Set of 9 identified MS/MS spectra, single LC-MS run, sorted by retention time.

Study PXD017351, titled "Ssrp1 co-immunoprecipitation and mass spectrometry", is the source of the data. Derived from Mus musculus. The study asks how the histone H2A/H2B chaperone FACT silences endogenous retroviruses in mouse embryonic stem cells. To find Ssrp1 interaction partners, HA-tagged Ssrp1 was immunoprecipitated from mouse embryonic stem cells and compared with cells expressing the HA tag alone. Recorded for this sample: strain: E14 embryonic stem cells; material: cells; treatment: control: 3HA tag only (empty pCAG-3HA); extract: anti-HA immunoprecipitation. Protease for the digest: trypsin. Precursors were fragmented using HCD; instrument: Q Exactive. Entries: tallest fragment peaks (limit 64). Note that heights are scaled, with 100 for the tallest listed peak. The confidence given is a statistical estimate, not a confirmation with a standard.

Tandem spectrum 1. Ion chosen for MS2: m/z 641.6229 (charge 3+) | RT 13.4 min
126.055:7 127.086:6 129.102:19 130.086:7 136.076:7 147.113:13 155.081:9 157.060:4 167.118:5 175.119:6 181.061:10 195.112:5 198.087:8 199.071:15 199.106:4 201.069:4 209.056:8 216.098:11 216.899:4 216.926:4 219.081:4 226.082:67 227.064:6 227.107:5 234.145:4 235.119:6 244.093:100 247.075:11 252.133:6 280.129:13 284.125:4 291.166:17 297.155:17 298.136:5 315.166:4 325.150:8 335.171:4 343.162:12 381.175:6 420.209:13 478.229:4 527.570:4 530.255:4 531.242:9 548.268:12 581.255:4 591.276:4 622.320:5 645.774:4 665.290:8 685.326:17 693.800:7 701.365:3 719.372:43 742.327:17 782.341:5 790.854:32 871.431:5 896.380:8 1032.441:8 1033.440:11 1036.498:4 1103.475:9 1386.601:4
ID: ENVPPGPEAC[+58.0055]SVHQEGSK, 90%
Matched peaks:
147.113: y1
234.145: y2
291.166: y3
420.209: y4
548.268: y5
685.326: y6
871.431: y8
1032.441: y9
1103.475: y10
665.290: y12++
1386.601: y13
693.800: y13++
742.327: y14++
790.854: y15++
527.570: y15+++
244.093: b2
343.162: b3
129.102: y1-H2O
130.086: y1-NH3
530.255: y5-H2O
531.242: y5-NH3
782.341: y15-NH3++
226.082: b2-H2O
227.064: b2-NH3
325.150: b3-H2O
216.098: a2
315.166: a3
127.086: int(PG-CO)
155.081: int(PG)
167.118: int(PP-CO)
195.112: int(PP)
252.133: int(PPG)
284.125: int(GPE)
381.175: int(PGPE)
478.229: int(PPGPE)

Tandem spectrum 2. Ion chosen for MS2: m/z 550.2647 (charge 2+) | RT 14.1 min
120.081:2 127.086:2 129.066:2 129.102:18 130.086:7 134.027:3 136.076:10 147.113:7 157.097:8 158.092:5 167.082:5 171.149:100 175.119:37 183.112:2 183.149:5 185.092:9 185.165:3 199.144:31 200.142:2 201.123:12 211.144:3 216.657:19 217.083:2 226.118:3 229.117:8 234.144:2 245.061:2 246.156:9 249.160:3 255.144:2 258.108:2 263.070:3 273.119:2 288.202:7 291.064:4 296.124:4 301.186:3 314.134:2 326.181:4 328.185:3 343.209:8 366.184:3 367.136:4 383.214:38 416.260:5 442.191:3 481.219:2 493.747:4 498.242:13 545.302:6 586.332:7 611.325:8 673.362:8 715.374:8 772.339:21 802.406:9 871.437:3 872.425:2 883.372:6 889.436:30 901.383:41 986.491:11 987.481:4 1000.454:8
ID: VVEC[+58.0055]LDHAR, 90%
Matched peaks:
175.119: y1
246.156: y2
383.214: y3
498.242: y4
611.325: y5
772.339: y6
901.383: y7
1000.454: y8
199.144: b2
328.185: b3
158.092: y1-NH3
481.219: y4-NH3
883.372: y7-H2O
442.191: y7-H2O++
171.149: a2
201.123: int(VE-CO)
229.117: int(VE)
263.070: int(EC[+58.0055]-CO)
291.064: int(EC[+58.0055])
Probable co-eluting peptide: IPSEQEQLR, 2+, precursor 550.29. Ions: b2 211.144, y2 288.202, y3 416.260, y4 545.302, y5 673.362, y6 802.406, y7 889.436, y8 986.491

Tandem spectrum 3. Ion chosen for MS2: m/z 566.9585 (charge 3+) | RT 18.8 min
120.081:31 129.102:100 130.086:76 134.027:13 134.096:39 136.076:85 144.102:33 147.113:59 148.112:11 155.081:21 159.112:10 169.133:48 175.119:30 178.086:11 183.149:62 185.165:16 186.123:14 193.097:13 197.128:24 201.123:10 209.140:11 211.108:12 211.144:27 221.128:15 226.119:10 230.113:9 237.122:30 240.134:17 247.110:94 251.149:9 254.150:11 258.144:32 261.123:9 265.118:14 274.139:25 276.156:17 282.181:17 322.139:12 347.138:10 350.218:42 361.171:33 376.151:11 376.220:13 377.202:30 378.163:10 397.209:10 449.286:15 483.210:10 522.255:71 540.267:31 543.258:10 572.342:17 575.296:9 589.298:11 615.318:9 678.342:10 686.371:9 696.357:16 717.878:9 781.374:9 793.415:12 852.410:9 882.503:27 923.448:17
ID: C[+58.0055]LPVC[+58.0055]GKPVNPVTQK, 90%
Matched peaks:
147.113: y1
376.220: y3
572.342: y5
882.503: y8
129.102: y1-H2O
130.086: y1-NH3
258.144: y2-NH3
134.027: a1
247.110: a2
347.138: int(C[+58.0055]GK)
543.258: int(PVC[+58.0055]GK)

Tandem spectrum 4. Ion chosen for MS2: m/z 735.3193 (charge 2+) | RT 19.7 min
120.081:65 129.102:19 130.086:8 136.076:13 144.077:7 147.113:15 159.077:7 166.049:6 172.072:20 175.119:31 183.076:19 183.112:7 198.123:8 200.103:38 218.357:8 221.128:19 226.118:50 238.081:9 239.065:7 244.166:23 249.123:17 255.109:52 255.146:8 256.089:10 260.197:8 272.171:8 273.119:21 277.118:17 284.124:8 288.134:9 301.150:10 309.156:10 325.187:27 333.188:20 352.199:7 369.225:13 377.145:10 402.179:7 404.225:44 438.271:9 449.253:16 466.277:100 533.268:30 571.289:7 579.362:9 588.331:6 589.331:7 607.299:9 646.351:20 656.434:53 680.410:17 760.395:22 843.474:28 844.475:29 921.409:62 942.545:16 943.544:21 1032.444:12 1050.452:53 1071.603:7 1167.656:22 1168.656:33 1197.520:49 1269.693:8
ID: NGTFEC[+58.0055]NLEAGTR, 90%
Matched peaks:
175.119: y1
333.188: y3
404.225: y4
533.268: y5
646.351: y6
760.395: y7
921.409: y8
1050.452: y9
1197.520: y10
172.072: b2
273.119: b3
1032.444: y9-H2O
255.109: b3-H2O
256.089: b3-NH3
402.179: b4-H2O
144.077: a2
120.081: immonium F
Probable co-eluting peptide: AQTPQVYTIPPPR, 2+, precursor 734.40. Ions: b2 200.103, y2 272.171, b3 301.150, y3 369.225, y4 466.277, y5 579.362, y6 680.410, y7 843.474, y8 942.545, y10 1167.656

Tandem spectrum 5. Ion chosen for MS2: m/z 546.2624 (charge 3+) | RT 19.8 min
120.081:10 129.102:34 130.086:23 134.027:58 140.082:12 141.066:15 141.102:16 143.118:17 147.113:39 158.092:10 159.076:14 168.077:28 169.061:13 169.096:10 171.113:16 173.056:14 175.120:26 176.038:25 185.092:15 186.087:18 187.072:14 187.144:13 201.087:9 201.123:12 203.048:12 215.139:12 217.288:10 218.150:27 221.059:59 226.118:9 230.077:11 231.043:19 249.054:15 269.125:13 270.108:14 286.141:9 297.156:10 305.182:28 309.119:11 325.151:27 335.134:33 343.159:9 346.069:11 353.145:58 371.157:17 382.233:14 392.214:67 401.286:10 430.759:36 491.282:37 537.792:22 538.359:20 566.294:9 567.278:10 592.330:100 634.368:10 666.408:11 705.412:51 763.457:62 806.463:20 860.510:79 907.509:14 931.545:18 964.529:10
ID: C[+58.0055]SDGDGLAPPQHLIR, 90%
Matched peaks:
175.120: y1
401.286: y3
666.408: y5
763.457: y6
382.233: y6++
860.510: y7
430.759: y7++
931.545: y8
249.054: b2
158.092: y1-NH3
231.043: b2-H2O
346.069: b3-H2O
134.027: a1
221.059: a2
230.077: int(GDG)
286.141: int(DGL)
343.159: int(GDGL)

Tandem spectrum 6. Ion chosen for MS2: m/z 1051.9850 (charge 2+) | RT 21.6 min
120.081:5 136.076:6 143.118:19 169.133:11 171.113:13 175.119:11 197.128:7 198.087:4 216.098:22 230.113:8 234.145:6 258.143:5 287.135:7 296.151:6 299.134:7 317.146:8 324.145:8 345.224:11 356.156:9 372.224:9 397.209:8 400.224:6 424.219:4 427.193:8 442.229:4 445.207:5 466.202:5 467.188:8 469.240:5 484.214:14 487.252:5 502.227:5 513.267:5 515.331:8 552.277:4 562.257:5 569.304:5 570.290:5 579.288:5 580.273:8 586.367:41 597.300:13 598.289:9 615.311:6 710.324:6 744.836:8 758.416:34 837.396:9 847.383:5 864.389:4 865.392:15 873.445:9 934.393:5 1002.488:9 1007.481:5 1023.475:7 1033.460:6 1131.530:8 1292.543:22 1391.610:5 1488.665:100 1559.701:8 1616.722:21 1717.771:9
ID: GISQTGAPVC[+58.0055]EEDGDAGLGIR, 90%
Matched peaks:
175.119: y1
345.224: y3
515.331: y5
586.367: y6
758.416: y8
873.445: y9
1002.488: y10
1131.530: y11
1292.543: y12
1391.610: y13
1488.665: y14
744.836: y14++
1559.701: y15
1616.722: y16
1717.771: y17
1023.475: y20++
171.113: b2
258.143: b3
487.252: b5
615.311: b7
469.240: b5-H2O
597.300: b7-H2O
598.289: b7-NH3
143.118: a2
169.133: int(PV-CO)
197.128: int(PV)
198.087: int(SQ-H2O)
216.098: int(SQ)
230.113: int(QT)
287.135: int(QTG)
299.134: int(SQT-H2O)
317.146: int(SQT)

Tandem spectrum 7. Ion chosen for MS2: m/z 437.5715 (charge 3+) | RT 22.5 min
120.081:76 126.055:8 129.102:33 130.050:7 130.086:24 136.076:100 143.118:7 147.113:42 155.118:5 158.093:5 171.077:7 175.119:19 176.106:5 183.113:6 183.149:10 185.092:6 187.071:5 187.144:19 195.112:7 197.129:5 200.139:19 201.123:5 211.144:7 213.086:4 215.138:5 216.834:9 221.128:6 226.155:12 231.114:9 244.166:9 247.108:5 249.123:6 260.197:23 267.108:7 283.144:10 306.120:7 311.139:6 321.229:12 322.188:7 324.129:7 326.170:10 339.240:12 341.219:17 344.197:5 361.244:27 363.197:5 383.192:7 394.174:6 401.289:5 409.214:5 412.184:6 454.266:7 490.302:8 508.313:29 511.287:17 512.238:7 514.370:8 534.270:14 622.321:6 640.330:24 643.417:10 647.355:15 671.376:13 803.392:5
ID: KPLDGEYFTLK, 99%
Matched peaks:
147.113: y1
260.197: y2
361.244: y3
508.313: y4
671.376: y5
226.155: b2
339.240: b3
454.266: b4
511.287: b5
640.330: b6
803.392: b7
129.102: y1-H2O
130.086: y1-NH3
490.302: y4-H2O
534.270: y9-H2O++
321.229: b3-H2O
622.321: b6-H2O
183.149: int(PL-CO)
187.071: int(GE)
187.144: int(TL-CO)
197.129: int(TL-H2O)
211.144: int(PL)
215.138: int(TL)
221.128: int(FT-CO)
231.114: int(FT-H2O)
249.123: int(FT)
283.144: int(YF-CO)
311.139: int(YF)
326.170: int(PLD)
383.192: int(PLDG)
394.174: int(YFT-H2O)
412.184: int(YFT)
512.238: int(PLDGE)
120.081: immonium F
136.076: immonium Y

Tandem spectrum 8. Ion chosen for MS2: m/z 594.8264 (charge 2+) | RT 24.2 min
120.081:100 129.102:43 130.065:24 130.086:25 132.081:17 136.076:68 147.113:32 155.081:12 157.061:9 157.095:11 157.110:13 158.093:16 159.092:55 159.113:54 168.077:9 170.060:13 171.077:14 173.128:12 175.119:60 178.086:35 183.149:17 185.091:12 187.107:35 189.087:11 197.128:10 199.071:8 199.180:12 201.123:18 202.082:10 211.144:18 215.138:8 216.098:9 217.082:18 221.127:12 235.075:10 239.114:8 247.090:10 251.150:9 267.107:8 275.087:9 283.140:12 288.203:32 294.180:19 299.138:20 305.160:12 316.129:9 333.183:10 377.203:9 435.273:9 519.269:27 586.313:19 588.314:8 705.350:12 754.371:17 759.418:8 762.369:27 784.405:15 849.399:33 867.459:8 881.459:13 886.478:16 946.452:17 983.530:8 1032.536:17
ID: RPELEEIFR, 90%
Matched peaks:
175.119: y1
435.273: y3
1032.536: y8
754.371: b6
867.459: b7
157.110: y1-H2O
158.093: y1-NH3
305.160: y2-NH3
586.313: precursor-NH3++
120.081: immonium F

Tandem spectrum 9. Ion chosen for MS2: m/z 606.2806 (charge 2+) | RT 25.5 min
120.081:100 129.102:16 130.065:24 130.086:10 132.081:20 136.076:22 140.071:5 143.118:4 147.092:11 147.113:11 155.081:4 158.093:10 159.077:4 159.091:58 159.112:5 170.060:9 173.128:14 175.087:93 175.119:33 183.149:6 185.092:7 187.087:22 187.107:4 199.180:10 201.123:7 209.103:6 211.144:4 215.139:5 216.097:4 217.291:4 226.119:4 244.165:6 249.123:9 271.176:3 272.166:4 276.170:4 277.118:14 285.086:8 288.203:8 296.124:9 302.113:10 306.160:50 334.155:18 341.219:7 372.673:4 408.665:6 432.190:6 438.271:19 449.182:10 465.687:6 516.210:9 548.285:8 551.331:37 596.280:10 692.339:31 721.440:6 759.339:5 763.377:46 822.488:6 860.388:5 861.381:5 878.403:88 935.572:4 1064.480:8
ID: FWDASGVC[+58.0055]LR, 90%
Matched peaks:
175.119: y1
288.203: y2
548.285: y4
692.339: y6
763.377: y7
878.403: y8
1064.480: y9
334.155: b2
449.182: b3
158.093: y1-NH3
271.176: y2-NH3
432.190: y3-NH3
860.388: y8-H2O
861.381: y8-NH3
306.160: a2
159.077: int(AS)
216.097: int(ASG)
302.113: int(WD)
120.081: immonium F
159.091: immonium W